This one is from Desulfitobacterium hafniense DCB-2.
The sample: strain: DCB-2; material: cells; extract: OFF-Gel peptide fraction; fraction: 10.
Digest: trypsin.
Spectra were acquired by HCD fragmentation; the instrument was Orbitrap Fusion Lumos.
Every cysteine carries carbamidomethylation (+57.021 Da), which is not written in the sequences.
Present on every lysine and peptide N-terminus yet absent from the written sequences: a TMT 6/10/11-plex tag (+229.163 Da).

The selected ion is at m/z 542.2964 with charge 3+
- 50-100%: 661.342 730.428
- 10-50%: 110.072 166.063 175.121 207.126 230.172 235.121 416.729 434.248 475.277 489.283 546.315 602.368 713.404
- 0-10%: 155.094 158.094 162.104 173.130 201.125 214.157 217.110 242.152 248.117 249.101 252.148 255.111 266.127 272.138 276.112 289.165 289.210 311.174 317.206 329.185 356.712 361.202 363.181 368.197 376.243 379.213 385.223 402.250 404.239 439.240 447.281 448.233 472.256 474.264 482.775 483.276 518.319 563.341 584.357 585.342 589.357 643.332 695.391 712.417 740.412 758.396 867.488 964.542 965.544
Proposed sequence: SSAADPHQLSLNR, 99%
Modified residues: only the fixed ones; Error: +8.7 ppm; Bonds covered: 12 of 12; Species: Desulfitobacterium hafniense; Peptide ends: one end was not made by the enzyme
Marked peaks:
661.34 → b5
730.43 → y6
235.12 → int PH
602.37 → y5
110.07 → imm. H
434.25 → y7^2+
489.28 → y4
475.28 → b3
546.32 → b4
207.13 → int PH-CO
175.12 → y1
230.17 → intact tag
713.40 → y6-NH3
404.24 → b2
867.49 → y7
266.13 → int HQ
272.14 → y2-NH3
363.18 → int PHQ
317.21 → b1
712.42 → y6-H2O
447.28 → a3
483.28 → y8^2+ M+1
482.78 → y8^2+
758.40 → b6
518.32 → a4
643.33 → b5-H2O
289.17 → y2
402.25 → y3
289.21 → a1
376.24 → a2
158.09 → y1-NH3
472.26 → y4-NH3
173.13 → int LS-CO
965.54 → y8 M+1
201.13 → int LS
242.15 → int QL
448.23 → b7^2+
385.22 → y3-NH3
214.16 → int QL-CO
964.54 → y8
584.36 → y5-H2O
585.34 → y5-NH3
311.17 → int QLS-H2O
356.71 → y6-H2O^2+
474.26 → y8-NH3^2+
329.19 → int QLS
379.21 → int HQL